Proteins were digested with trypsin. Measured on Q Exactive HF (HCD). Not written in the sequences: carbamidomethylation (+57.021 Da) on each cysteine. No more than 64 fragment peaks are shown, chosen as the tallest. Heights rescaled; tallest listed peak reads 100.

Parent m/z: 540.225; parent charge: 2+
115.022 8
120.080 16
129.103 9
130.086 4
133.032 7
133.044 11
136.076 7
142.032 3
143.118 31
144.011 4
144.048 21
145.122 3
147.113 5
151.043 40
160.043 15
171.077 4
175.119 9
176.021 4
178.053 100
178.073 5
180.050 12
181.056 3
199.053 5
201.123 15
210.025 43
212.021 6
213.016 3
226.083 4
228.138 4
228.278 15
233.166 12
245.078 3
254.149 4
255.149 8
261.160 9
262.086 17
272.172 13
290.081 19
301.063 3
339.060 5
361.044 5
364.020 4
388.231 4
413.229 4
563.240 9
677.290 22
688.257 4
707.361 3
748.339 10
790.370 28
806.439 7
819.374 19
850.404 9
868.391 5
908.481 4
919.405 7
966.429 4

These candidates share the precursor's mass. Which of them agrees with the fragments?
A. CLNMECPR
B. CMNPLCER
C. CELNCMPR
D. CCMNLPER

C, sequence CELNCMPR.

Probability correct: 99%
Peak identities: [(133.044, "a1"), (175.119, "y1"), (255.149, "y2-NH3"), (262.086, "a2"), (272.172, "y2"), (290.081, "b2"), (563.240, "y4"), (677.290, "y5"), (790.370, "y6"), (919.405, "y7")]